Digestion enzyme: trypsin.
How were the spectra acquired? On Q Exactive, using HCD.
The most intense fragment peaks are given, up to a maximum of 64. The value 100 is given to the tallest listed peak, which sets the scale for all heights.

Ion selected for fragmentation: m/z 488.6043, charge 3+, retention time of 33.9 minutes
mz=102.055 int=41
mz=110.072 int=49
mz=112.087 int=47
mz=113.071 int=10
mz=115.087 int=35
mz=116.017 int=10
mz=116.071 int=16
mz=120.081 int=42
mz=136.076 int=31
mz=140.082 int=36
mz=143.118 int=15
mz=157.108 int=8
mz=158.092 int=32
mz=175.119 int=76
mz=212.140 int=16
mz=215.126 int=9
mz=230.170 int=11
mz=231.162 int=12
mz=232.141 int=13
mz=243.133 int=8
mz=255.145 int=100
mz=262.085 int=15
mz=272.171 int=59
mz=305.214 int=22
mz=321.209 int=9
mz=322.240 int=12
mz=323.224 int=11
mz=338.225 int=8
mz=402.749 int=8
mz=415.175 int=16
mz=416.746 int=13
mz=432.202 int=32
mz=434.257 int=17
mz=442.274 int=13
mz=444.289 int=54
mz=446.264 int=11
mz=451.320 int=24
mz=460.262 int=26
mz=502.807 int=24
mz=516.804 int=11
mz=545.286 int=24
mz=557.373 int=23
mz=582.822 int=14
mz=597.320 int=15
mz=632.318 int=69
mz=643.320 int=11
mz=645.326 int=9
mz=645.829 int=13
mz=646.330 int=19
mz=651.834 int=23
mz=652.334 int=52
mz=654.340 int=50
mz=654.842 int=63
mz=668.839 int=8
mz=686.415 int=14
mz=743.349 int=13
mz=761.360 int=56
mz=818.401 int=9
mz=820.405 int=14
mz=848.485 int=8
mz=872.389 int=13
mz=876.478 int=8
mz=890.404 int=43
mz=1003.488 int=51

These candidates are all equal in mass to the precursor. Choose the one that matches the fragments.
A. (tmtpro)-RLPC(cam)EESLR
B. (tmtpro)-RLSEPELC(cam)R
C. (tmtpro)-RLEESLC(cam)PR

Best fit: C

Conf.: 99%
Explained peaks: 175.12 (y1); 272.17 (y2); 432.20 (y3); 545.29 (y4); 632.32 (y5); 761.36 (y6); 890.40 (y7); 1003.49 (y8); 231.16 (b1^2); 416.75 (b4^2); 460.26 (b5^2); 516.80 (b6^2); 157.11 (y1-18); 158.09 (y1-17); 255.15 (y2-17); 415.18 (y3-17); 743.35 (y6-18); 872.39 (y7-18); 557.37 (b2-17); 686.42 (b3-17); 243.13 (int LE); 102.06 (imm. E); 112.09 (imm. R-17); 305.21 (tag ion)